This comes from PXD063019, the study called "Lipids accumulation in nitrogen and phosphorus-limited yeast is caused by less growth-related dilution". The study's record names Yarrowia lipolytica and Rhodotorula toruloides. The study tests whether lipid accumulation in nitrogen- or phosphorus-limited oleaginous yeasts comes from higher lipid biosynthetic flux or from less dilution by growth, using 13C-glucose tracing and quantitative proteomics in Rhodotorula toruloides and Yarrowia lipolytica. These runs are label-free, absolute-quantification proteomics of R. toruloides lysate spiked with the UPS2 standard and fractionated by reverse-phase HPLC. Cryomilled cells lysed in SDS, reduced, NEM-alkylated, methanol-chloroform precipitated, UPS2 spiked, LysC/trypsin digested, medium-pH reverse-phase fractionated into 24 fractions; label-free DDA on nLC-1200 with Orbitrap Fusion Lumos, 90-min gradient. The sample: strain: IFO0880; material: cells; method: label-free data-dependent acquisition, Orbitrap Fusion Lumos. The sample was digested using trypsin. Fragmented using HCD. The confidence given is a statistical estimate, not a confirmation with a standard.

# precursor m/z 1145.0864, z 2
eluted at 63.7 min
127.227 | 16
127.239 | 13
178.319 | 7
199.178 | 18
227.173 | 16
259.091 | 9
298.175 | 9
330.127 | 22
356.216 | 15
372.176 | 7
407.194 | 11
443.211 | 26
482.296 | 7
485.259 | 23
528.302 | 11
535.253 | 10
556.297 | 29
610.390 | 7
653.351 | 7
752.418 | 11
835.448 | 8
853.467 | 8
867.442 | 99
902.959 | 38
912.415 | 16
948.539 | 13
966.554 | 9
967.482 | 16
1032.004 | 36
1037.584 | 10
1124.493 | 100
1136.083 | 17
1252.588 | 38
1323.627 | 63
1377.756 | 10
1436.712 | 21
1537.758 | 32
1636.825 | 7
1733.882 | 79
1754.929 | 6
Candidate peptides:
1. IIEEAPVTIAKPDTFEQMEK (secure)
PTMs: none
Elemental formula: C102H165N23O34S
Calculated mass: 2288.1610 Da
Precursor error: -1.2 ppm
Explained intensity: 96%
Cleavages seen: 13 of 19
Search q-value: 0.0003
Annotation: 1124.49 (y9), 867.44 (y15++), 1733.88 (y15), 1323.63 (y11), 1252.59 (y10), 902.96 (y16++), 1032.00 (y18++), 1537.76 (y13), 556.30 (b5), 443.21 (int IEEA), 485.26 (b4), 330.13 (int EEA), 1436.71 (y12), 199.18 (a2), 1136.08 (precursor-H2O++), 912.42 (y7), 227.17 (b2), 967.48 (y17++), 356.22 (b3), 948.54 (b9-H2O), 752.42 (b7), 407.19 (y3), 528.30 (a5), 1037.58 (b10), 1377.76 (b13), 535.25 (y4), 298.18 (int PVT), 966.55 (b9), 259.09 (int EE), 853.47 (b8), 835.45 (b8-H2O), 610.39 (int PVTIAK), 372.18 (int IEE), 1636.83 (y14), 482.30 (int PVTIA), 653.35 (b6), 1754.93 (b16)